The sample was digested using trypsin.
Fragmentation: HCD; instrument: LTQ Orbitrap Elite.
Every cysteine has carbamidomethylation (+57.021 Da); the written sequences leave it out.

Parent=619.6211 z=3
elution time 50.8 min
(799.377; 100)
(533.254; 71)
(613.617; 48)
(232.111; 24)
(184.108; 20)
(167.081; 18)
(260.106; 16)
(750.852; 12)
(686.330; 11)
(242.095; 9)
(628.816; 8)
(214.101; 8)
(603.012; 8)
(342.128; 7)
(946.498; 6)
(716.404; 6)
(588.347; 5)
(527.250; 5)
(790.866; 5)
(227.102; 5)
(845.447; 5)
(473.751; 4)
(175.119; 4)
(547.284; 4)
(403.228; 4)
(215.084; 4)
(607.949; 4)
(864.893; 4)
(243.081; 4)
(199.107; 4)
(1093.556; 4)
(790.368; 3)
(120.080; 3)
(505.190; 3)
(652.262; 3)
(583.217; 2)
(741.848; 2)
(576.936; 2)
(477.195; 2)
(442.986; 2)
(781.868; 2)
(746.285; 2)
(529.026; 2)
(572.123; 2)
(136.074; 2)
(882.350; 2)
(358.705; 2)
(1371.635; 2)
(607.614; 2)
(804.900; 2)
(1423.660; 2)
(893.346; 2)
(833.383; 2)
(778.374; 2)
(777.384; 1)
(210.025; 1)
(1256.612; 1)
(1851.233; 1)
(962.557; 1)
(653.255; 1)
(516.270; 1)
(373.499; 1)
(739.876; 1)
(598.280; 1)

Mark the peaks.
175.119 -> y1, 403.228 -> y3, 588.347 -> y5, 716.404 -> y6, 358.705 -> y6^2+, 845.447 -> y7, 946.498 -> y8, 473.751 -> y8^2+, 1093.556 -> y9, 547.284 -> y9^2+, 1256.612 -> y10, 628.816 -> y10^2+, 686.330 -> y11^2+, 750.852 -> y12^2+, 799.377 -> y13^2+, 533.254 -> y13^3+, 864.893 -> y14^2+, 576.936 -> y14^3+, 260.106 -> b2, 741.848 -> y12-H2O^2+, 790.368 -> y13-H2O^2+, 790.866 -> y13-NH3^2+, 242.095 -> b2-H2O, 243.081 -> b2-NH3, 583.217 -> b5-H2O, 746.285 -> b6-H2O, 893.346 -> b7-H2O, 232.111 -> a2, 613.617 -> precursor-H2O^3+, 199.107 -> internal-PE-CO, 227.102 -> internal-PE, 342.128 -> internal-PED, 505.190 -> internal-PEDY, 652.262 -> internal-PEDYF, 120.080 -> imm(F), 136.074 -> imm(Y)

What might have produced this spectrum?
QMPEDYFTEQGKLDR, confident, 99%